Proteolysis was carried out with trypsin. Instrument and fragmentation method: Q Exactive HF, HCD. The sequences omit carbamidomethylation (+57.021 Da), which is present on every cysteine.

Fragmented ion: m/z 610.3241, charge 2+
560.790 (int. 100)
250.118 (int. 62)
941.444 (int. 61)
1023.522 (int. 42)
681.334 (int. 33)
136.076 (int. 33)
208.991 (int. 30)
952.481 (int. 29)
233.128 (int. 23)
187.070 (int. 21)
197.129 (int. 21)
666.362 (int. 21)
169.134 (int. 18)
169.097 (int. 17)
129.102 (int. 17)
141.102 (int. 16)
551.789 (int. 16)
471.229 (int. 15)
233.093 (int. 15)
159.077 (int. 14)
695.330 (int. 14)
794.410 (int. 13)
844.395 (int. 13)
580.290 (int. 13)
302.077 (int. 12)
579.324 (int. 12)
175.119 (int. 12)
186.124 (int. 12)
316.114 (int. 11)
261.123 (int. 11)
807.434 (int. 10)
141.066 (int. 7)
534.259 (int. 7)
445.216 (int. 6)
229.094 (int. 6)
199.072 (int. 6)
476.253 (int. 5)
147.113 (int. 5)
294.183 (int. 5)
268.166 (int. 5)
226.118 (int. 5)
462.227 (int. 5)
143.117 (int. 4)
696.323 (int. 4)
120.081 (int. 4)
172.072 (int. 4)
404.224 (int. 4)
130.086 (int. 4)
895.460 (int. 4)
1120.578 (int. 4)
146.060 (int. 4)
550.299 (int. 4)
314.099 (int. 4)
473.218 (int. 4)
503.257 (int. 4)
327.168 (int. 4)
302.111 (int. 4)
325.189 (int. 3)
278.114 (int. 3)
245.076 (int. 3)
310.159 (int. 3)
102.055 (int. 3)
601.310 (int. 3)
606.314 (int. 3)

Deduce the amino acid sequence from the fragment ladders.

Neutral precursor mass: 1218.634 Da, from m/z 610.3241 at charge 2+.

From the C-terminus, the y series, with water plus one proton (19.018) as its origin:
y1 175.119: +156.101 = R
y? 579.324: +404.205 = an unresolved gap
y? 666.362: +87.038 = S
y? 794.410: +128.048 = Q
y? 895.460: +101.050 = T
y? 952.481: +57.021 = G
y? 1023.522: +71.041 = A
y? 1120.578: +97.056 = P
Gap from the last y ion to MH+: 99.06 = V

Series: b; read from: N-terminus; start: a proton (1.007):
b2 197.129: +196.122 = a mass that would fit P + V
b3 268.166: +71.037 = A
b4 325.189: +57.023 = G

Sequence with mass gaps: VPAGTQS<404.205>R.

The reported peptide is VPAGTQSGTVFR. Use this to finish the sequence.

GTVF weighs 404.206, for the gap of 404.205.
The whole peptide comes to 1218.636 Da, against 1218.634 measured.

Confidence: almost certain, 99%
Peak annotations: 560.790 = y11²⁺; 1023.522 = y10; 681.334 = b8-NH3; 952.481 = y9; 197.129 = b2; 666.362 = y6; 169.134 = a2; 551.789 = y11-H2O²⁺; 794.410 = y7; 579.324 = y5; 175.119 = y1; 268.166 = b3; 226.118 = int PAG; 120.081 = immonium F; 404.224 = y3-NH3; 895.460 = y8; 1120.578 = y11; 503.257 = y10-H2O²⁺; 327.168 = int PAGT; 325.189 = b4; 601.310 = parent-H2O²⁺